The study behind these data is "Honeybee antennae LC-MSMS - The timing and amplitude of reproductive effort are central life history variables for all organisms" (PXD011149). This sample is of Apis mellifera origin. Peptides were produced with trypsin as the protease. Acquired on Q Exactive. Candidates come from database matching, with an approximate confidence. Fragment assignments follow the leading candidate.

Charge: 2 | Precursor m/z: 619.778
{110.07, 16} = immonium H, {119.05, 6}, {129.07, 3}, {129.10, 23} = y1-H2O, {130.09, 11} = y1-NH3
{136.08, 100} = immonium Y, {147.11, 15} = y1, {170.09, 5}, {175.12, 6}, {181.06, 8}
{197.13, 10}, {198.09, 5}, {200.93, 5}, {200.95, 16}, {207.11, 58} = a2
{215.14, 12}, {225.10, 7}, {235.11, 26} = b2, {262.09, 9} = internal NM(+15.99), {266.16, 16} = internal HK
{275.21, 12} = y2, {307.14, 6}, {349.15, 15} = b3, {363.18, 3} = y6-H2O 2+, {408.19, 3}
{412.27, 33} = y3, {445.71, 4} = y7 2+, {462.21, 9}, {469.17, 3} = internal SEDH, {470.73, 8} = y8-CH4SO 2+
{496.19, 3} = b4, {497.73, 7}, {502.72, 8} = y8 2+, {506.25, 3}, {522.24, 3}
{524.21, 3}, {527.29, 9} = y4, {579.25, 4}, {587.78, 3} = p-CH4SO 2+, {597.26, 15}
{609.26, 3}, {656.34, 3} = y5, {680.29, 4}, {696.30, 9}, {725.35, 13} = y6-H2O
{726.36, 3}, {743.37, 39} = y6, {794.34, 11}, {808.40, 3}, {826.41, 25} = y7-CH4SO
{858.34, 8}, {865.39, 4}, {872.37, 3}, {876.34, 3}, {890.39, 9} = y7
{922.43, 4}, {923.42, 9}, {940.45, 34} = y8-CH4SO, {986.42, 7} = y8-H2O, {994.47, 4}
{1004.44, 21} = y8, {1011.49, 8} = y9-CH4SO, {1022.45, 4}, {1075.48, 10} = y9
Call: YANM(+15.99)SEDHKK
Certainty: 99%
Competing matches: none close
Molecular formula: C51H79N15O19S
Bonds covered: 9 of 9
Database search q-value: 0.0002
From protein: Indole-3-acetaldehyde oxidase (LOC724933, A0A7M7IGD2)
Location: 919-928
Observed mass: 1237.541 Da
Order not fixed by the main ion series: none